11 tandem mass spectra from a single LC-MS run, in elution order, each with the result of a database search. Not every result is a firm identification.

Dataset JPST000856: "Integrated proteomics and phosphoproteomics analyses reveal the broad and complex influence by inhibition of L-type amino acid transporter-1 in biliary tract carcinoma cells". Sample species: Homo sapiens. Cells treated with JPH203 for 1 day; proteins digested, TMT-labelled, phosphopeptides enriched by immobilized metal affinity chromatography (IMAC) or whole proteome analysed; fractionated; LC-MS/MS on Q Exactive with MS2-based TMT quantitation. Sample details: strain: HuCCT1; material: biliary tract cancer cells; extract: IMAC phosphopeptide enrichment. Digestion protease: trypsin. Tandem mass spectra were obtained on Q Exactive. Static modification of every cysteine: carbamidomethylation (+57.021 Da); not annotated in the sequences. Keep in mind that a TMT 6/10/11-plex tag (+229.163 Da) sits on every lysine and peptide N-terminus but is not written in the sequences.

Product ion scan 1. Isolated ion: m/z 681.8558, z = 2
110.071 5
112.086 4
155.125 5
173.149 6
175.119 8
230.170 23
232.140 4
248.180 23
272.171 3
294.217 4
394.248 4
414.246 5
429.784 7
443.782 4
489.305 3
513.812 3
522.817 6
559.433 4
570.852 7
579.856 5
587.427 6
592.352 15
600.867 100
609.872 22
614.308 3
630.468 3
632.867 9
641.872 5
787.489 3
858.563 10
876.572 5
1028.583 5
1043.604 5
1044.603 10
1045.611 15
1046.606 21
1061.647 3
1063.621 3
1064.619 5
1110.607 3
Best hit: KMS[Phospho]VM[Oxidation]GR (prob. 90%)
Explained peaks:
m/z 112.09: imm(R-NH3)
m/z 175.12: y1
m/z 230.17: tag ion
m/z 232.14: y2
m/z 414.25: y4-CH4SO
m/z 443.78: b4-H3PO4^2
m/z 559.43: a1
m/z 587.43: b1
m/z 632.87: parent-H3PO4^2
m/z 787.49: b3-H3PO4

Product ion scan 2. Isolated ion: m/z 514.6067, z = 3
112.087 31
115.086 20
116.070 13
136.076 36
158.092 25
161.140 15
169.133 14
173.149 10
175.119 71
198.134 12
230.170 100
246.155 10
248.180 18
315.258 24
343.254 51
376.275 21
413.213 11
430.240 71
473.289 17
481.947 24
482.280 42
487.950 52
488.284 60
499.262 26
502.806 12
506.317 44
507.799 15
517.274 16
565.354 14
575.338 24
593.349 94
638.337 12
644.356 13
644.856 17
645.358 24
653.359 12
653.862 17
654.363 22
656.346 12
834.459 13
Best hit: IYSPVRS[Phospho]PSAR (prob. 90%); else IYS[Phospho]PVRSPSAR (prob. 10%)
Same sequence; the site is what is uncertain.
Explained peaks, assuming the first:
m/z 112.09: imm(R-NH3)
m/z 136.08: imm(Y)
m/z 158.09: y1-NH3
m/z 175.12: y1
m/z 230.17: tag ion
m/z 246.16: y2
m/z 315.26: a1
m/z 343.25: b1
m/z 413.21: y4-NH3
m/z 430.24: y4
m/z 473.29: b6^2
m/z 481.95: parent-H3PO4^3
m/z 482.28: parent-H3PO4^3 M+1
m/z 499.26: y5-H3PO4
m/z 506.32: b2
m/z 507.80: b7-H3PO4^2
m/z 565.35: a3
m/z 575.34: b3-H2O
m/z 593.35: b3

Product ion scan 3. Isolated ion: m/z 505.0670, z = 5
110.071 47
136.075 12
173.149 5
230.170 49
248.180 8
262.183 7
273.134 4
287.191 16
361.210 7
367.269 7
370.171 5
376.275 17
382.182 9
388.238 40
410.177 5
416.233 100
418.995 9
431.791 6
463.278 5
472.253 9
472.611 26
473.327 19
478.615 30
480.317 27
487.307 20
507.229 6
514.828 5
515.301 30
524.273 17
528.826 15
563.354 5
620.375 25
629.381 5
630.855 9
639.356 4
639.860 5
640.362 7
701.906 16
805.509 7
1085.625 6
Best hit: GEVPGGSAHYGGPS[Phospho]PEKK (prob. 99%)
Explained peaks:
m/z 110.07: imm(H)
m/z 136.08: imm(Y)
m/z 230.17: tag ion
m/z 287.19: b1
m/z 367.27: y2^2
m/z 370.17: int(PGGSA)
m/z 376.28: y1
m/z 388.24: a2
m/z 416.23: b2
m/z 431.79: y3^2
m/z 480.32: y4^2
m/z 487.31: a3
m/z 507.23: int(PGGSAH)
m/z 514.83: y5-H3PO4^2
m/z 515.30: b3
m/z 563.35: y6-H3PO4^2
m/z 620.38: y8-H3PO4^2
m/z 701.91: y9-H3PO4^2

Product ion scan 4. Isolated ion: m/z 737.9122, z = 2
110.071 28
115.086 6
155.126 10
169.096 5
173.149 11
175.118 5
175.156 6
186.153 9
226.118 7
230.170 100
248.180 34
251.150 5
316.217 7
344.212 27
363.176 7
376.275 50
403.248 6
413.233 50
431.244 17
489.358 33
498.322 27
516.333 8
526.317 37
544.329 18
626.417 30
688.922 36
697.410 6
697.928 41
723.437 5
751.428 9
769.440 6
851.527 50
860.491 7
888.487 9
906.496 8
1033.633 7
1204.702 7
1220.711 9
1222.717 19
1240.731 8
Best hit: NS[Phospho]LPQHLK (prob. 99%)
Explained peaks:
m/z 110.07: imm(H)
m/z 226.12: int(PQ)
m/z 230.17: tag ion
m/z 251.15: int(HL)
m/z 316.22: a1
m/z 344.21: b1
m/z 363.18: int(PQH)
m/z 376.28: y1
m/z 413.23: b2-H3PO4
m/z 489.36: y2
m/z 526.32: b3-H3PO4
m/z 626.42: y3
m/z 688.92: parent-H3PO4^2
m/z 751.43: b5-H3PO4
m/z 851.53: y5
m/z 888.49: b6-H3PO4
m/z 1033.63: y7-H3PO4

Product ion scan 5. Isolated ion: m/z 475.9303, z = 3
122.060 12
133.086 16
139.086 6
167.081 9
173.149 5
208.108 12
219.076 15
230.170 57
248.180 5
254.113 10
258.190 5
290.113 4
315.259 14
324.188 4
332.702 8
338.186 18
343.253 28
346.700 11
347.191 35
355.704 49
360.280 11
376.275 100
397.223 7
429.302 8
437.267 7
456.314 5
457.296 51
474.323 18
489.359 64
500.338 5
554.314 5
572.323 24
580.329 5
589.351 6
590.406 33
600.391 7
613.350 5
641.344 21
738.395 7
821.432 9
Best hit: LNDS[Phospho]PTLK (prob. 98%)
Explained peaks:
m/z 230.17: tag ion
m/z 315.26: a1
m/z 343.25: b1
m/z 376.28: y1
m/z 429.30: a2
m/z 457.30: b2
m/z 489.36: y2
m/z 554.31: b3-H2O
m/z 572.32: b3
m/z 590.41: y3
m/z 641.34: b4-H3PO4
m/z 738.40: b5-H3PO4

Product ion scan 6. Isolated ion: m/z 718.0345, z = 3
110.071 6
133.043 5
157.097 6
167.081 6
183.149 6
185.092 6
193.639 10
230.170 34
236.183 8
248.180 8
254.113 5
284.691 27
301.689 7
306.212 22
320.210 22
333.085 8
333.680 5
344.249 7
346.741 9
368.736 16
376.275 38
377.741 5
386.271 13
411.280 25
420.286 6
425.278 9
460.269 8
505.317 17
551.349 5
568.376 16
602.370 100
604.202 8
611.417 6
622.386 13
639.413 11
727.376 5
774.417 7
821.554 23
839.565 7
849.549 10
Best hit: RLS[Phospho]APLPSSCGDPEK (prob. 99%)
Explained peaks:
m/z 133.04: imm(C(cam))
m/z 157.10: int(PS-CO)
m/z 167.08: int(PS-H2O)
m/z 185.09: int(PS)
m/z 193.64: b1^2
m/z 230.17: tag ion
m/z 284.69: b3-H3PO4^2
m/z 301.69: y3^2
m/z 320.21: b4-H3PO4^2
m/z 333.09: int(CGD)
m/z 333.68: b3^2
m/z 368.74: b5-H3PO4^2
m/z 376.28: y1
m/z 386.27: b1
m/z 425.28: b6-H3PO4^2
m/z 505.32: y2
m/z 568.38: b3-H3PO4
m/z 602.37: y3
m/z 604.20: int(PSSCGD)
m/z 639.41: b4-H3PO4
m/z 774.42: y5
m/z 849.55: b6-H3PO4

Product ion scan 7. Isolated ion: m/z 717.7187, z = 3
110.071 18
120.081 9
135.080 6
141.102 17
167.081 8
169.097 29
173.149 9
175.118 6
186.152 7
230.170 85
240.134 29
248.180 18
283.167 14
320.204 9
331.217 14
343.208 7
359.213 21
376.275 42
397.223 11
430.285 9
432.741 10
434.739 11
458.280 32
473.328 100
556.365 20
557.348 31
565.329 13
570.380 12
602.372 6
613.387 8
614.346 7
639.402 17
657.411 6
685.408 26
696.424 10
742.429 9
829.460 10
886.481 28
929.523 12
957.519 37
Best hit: EVVQGSGAPAALSTT[Phospho]PK (prob. 85%); else EVVQGSGAPAALST[Phospho]TPK (prob. 5%)
Same sequence; the site is what is uncertain.
Explained peaks, assuming the first:
m/z 141.10: int(AP-CO)
m/z 169.10: int(AP)
m/z 230.17: tag ion
m/z 240.13: int(APA)
m/z 331.22: a1
m/z 359.21: b1
m/z 376.28: y1
m/z 430.29: a2
m/z 458.28: b2
m/z 473.33: y2
m/z 556.37: y3-H3PO4
m/z 557.35: b3
m/z 657.41: y4-H3PO4
m/z 685.41: b4
m/z 742.43: b5
m/z 829.46: b6
m/z 886.48: b7
m/z 929.52: a8
m/z 957.52: b8

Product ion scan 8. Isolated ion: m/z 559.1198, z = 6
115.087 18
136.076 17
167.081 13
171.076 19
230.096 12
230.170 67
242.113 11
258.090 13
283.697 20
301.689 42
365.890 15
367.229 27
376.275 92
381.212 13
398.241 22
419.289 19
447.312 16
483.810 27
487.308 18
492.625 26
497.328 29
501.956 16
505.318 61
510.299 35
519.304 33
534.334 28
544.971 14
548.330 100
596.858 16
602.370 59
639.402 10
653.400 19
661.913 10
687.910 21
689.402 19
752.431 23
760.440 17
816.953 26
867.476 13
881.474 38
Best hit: HIKEEPLS[Phospho]EEEPCTSTAIASPEK (prob. 99%)
Explained peaks:
m/z 230.10: int(PC-CO)
m/z 230.17: tag ion
m/z 258.09: int(PC)
m/z 301.69: y3^2
m/z 365.89: b5^3
m/z 367.23: b1
m/z 376.28: y1
m/z 398.24: b6^3
m/z 419.29: b3^2
m/z 483.81: b4^2
m/z 487.31: y2-H2O
m/z 505.32: y2
m/z 548.33: b5^2
m/z 596.86: b6^2
m/z 602.37: y3
m/z 653.40: b7^2
m/z 687.91: b8-H3PO4^2
m/z 689.40: y4
m/z 752.43: b9-H3PO4^2
m/z 760.44: y5
m/z 816.95: b10-H3PO4^2
m/z 881.47: b11-H3PO4^2

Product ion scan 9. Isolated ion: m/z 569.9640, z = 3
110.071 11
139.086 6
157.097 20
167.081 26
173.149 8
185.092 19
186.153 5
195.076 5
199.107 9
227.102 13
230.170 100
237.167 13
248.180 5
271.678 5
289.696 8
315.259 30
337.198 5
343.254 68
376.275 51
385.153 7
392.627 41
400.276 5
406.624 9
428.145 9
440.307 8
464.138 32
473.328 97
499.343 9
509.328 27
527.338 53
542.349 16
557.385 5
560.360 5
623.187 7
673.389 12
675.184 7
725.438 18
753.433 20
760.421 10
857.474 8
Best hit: LPSPEPSMS[Phospho]PK (prob. 95%)
Explained peaks:
m/z 157.10: int(PS-CO)
m/z 167.08: int(PS-H2O)
m/z 185.09: int(PS)
m/z 199.11: int(PE-CO)
m/z 227.10: int(PE)
m/z 230.17: tag ion
m/z 237.17: y2^2
m/z 271.68: y3-H3PO4^2
m/z 315.26: a1
m/z 337.20: y4-H3PO4^2
m/z 343.25: b1
m/z 376.28: y1
m/z 440.31: b2
m/z 473.33: y2
m/z 499.34: a3
m/z 509.33: b3-H2O
m/z 527.34: b3
m/z 542.35: y3-H3PO4
m/z 673.39: y4-H3PO4
m/z 725.44: a5
m/z 753.43: b5
m/z 760.42: y5-H3PO4
m/z 857.47: y6-H3PO4

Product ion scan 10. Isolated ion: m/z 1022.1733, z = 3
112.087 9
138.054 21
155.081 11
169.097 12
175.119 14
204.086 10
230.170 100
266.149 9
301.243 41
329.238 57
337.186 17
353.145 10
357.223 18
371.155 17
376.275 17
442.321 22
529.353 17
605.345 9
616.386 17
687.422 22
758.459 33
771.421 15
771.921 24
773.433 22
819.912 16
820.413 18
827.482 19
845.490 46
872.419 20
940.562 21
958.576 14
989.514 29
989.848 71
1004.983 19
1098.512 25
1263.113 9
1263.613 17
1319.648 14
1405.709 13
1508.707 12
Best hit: VLSSAASLPGSELPSSRPEGSQGGELS[Phospho]R (prob. 85%); else VLSSAASLPGSELPSSRPEGS[Phospho]QGGELSR (prob. 5%)
Same sequence; the site is what is uncertain.
Explained peaks, assuming the first:
m/z 112.09: imm(R-NH3)
m/z 155.08: int(PG)
m/z 175.12: y1
m/z 230.17: tag ion
m/z 301.24: a1
m/z 329.24: b1
m/z 357.22: y3-H3PO4
m/z 371.16: int(PGSE)
m/z 442.32: b2
m/z 529.35: b3
m/z 616.39: b4
m/z 687.42: b5
m/z 758.46: b6
m/z 819.91: y16-H3PO4^2
m/z 820.41: y16-H3PO4^2 M+1
m/z 827.48: b7-H2O
m/z 845.49: b7
m/z 872.42: y9-H3PO4
m/z 940.56: b8-H2O
m/z 958.58: b8
m/z 989.51: parent-H3PO4^3
m/z 989.85: parent-H3PO4^3 M+1
m/z 1004.98: y20-H3PO4^2
m/z 1098.51: y11-H3PO4
m/z 1263.11: y26-H3PO4^2
m/z 1263.61: y26-H3PO4^2 M+1
m/z 1319.65: y27-H3PO4^2

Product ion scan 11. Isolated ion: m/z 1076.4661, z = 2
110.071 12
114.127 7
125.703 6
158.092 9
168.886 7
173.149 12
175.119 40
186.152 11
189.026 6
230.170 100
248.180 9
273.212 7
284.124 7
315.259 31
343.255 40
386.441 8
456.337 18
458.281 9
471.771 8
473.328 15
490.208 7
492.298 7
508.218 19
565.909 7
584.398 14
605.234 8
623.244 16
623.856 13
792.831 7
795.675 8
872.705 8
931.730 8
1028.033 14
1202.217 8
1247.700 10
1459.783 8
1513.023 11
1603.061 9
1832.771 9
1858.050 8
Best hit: LLQTCFSS[Phospho]PADDSMDR (prob. 40%); else LLQT[Phospho]CFSSPADDSMDR (prob. 35%); else LLQTCFS[Phospho]SPADDSMDR (prob. 15%)
Same sequence; the site is what is uncertain.
Explained peaks, assuming the first:
m/z 158.09: y1-NH3
m/z 175.12: y1
m/z 230.17: tag ion
m/z 284.12: int(PAD)
m/z 315.26: a1
m/z 343.26: b1
m/z 456.34: b2
m/z 490.21: y4-H2O
m/z 508.22: y4
m/z 584.40: b3
m/z 605.23: y5-H2O
m/z 623.24: y5